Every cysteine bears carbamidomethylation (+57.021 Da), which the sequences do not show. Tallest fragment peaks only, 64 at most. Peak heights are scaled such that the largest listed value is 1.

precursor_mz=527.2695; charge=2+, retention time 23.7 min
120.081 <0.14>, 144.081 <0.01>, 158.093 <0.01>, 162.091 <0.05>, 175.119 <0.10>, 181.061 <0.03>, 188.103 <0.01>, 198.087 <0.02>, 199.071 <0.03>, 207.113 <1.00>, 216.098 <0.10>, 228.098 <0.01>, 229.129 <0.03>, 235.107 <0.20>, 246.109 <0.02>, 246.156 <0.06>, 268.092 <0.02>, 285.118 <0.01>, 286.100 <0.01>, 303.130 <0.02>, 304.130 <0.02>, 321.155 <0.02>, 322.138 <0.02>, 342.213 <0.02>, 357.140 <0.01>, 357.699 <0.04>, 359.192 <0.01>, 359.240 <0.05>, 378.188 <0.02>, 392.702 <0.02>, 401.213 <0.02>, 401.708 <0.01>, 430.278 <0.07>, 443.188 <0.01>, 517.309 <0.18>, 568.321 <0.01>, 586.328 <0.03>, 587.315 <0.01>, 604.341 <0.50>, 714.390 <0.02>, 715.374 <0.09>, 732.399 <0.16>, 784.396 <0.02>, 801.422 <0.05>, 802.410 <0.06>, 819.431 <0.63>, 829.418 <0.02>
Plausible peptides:
1) SFSQSSALAR (confidence 99%)
PTMs: none; Calculated monoisotopic mass: 1052.5251 Da; Matched intensity: 93%; Cleavages seen: 8 of 9
Fragment ions:
120.081	imm(F)
158.093	y(1)-NH3
175.119	y(1)
188.103	SQ-CO internal
198.087	SQ-H2O internal
207.113	a(2)
216.098	SQ internal
228.098	SSA-H2O internal
229.129	y(2)-NH3
235.107	b(2)
246.109	SSA internal
246.156	y(2)
285.118	SQS-H2O internal
303.130	SQS internal
304.130	b(3)-H2O
322.138	b(3)
342.213	y(3)-NH3
357.699	y(7)-H2O++
359.192	SSAL internal
359.240	y(3)
401.213	y(8)-H2O++
401.708	y(8)-NH3++
430.278	y(4)
517.309	y(5)
586.328	y(6)-H2O
587.315	y(6)-NH3
604.341	y(6)
714.390	y(7)-H2O
715.374	y(7)-NH3
732.399	y(7)
801.422	y(8)-H2O
802.410	y(8)-NH3
819.431	y(8)

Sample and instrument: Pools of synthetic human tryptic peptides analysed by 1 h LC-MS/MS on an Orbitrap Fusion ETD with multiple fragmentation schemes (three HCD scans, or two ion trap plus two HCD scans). Recorded for this sample: run type: standard. MS2 fragmentation method: HCD. Sample: chemically synthesised peptides.